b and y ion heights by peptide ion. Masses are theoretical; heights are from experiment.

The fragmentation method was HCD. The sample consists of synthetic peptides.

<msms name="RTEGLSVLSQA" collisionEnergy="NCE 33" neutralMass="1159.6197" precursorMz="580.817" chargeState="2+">
<mzs>743.405 856.489 644.336 943.521 218.114 305.146 557.304 472.264 372.206 428.748 322.672 387.199 418.230 444.220 717.414 774.436</mzs>
<intensities>1000 640 320 250 190 190 120 60 50 50 40 40 30 20 20 10</intensities>
<ion>"b_7" "b_8" "b_6" "b_9" "y_2" "y_3" "b_5" "b_9++" "b_7++" "b_8++" "b_6++" "b_3" "y_4" "b_4" "y_7" "y_8"</ion>
</msms>

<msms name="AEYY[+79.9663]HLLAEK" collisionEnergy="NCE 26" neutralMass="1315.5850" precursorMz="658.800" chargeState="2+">
<mzs>558.760 970.407 347.193 1116.513 147.113 201.087 1170.487 623.281 857.323 1041.444 276.155 710.420 953.449 460.277 573.361 744.239 607.180 364.150 477.228 485.707 521.226 585.747</mzs>
<intensities>1000 340 330 290 240 230 230 190 190 190 170 170 170 150 120 90 70 60 60 20 20 20</intensities>
<ion>"y_8++" "b_7" "y_3" "y_8" "y_1" "b_2" "b_9" "y_9++" "b_6" "b_8" "y_2" "y_6" "y_7" "y_4" "y_5" "b_5" "b_4" "b_3" "y_7++" "b_7++" "b_8++" "b_9++"</ion>
</msms>

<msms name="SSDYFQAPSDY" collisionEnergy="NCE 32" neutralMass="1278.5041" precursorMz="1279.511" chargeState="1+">
<mzs>481.193 552.230 290.098 453.162 600.230 799.326 297.108 384.140 728.289 182.081 175.071 680.289</mzs>
<intensities>1000 400 290 230 200 200 80 80 80 50 20 20</intensities>
<ion>"y_4" "y_5" "b_3" "b_4" "b_5" "b_7" "y_2" "y_3" "b_6" "y_1" "b_2" "y_6"</ion>
</msms>

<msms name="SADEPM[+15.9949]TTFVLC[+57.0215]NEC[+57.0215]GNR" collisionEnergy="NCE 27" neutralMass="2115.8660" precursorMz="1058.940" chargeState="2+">
<mzs>857.871 1022.414 909.330 1268.551 1121.483 749.299 1369.599 1470.646 506.214 274.103 346.183 635.257 1095.466 1714.735 403.146 175.119 996.398 647.234 748.282 1617.682 159.076 289.162 809.345 922.392 1208.550 500.199</mzs>
<intensities>1000 600 430 350 330 170 170 150 120 110 80 70 70 70 60 50 50 40 40 30 20 20 20 20 20 10</intensities>
<ion>"y_14++" "y_8" "y_7" "y_10" "y_9" "y_6" "y_11" "y_12" "y_4" "b_3" "y_3" "y_5" "b_10" "y_14" "b_4" "y_1" "b_9" "b_6" "b_7" "y_13" "b_2" "y_2" "y_13++" "y_15++" "b_11" "b_5"</ion>
</msms>

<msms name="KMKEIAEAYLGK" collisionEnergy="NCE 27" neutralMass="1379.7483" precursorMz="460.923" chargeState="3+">
<mzs>680.361 551.319 480.282 751.398 204.134 626.834 317.218 561.314 147.113 701.401 315.686 415.726 630.364 260.143 517.280 351.204 451.244 993.525 901.481 532.776 376.203 617.829 864.483 1064.544 589.318 240.644 276.163 830.444 388.238 259.144 432.745 340.684 1121.620</mzs>
<intensities>1000 990 600 590 530 470 420 190 180 140 130 130 130 120 120 110 110 110 90 80 70 70 70 70 60 50 50 50 40 30 30 20 20</intensities>
<ion>"y_6" "y_5" "y_4" "y_7" "y_2" "y_11++" "y_3" "y_10++" "y_1" "b_6" "b_5++" "b_7++" "b_5" "b_2" "b_4" "b_6++" "b_8++" "y_9" "b_8" "b_9++" "y_7++" "b_11++" "y_8" "b_9" "b_10++" "y_4++" "y_5++" "b_7" "b_3" "b_4++" "y_8++" "y_6++" "y_10"</ion>
</msms>

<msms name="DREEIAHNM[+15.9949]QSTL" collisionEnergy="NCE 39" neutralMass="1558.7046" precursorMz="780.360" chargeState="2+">
<mzs>483.225 714.342 426.204 530.221 851.401 556.743 643.305 965.444 620.772 233.150 580.274 272.135 401.178 132.102 664.288 448.240</mzs>
<intensities>1000 900 610 490 440 320 320 170 90 80 80 60 60 40 30 20</intensities>
<ion>"b_8++" "b_6" "b_7++" "b_4" "b_7" "b_9++" "b_5" "b_8" "b_10++" "y_2" "y_10++" "b_2" "b_3" "y_1" "b_11++" "y_4"</ion>
</msms>

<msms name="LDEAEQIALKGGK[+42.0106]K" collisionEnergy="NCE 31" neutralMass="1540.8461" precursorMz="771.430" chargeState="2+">
<mzs>743.477 431.261 856.561 984.620 229.118 559.356 1113.663 672.440 358.161 657.375 429.198 714.888 686.299 592.854 1184.700 558.241 147.113 557.335 799.383 317.218 374.240 492.814 870.420 1313.742</mzs>
<intensities>1000 540 530 400 380 380 350 340 300 270 230 200 190 150 150 140 110 100 100 80 50 50 40 40</intensities>
<ion>"y_7" "y_4" "y_8" "y_9" "b_2" "y_5" "y_10" "y_6" "b_3" "y_12++" "b_4" "y_13++" "b_6" "y_11++" "y_11" "b_5" "y_1" "y_10++" "b_7" "y_2" "y_3" "y_9++" "b_8" "y_12"</ion>
</msms>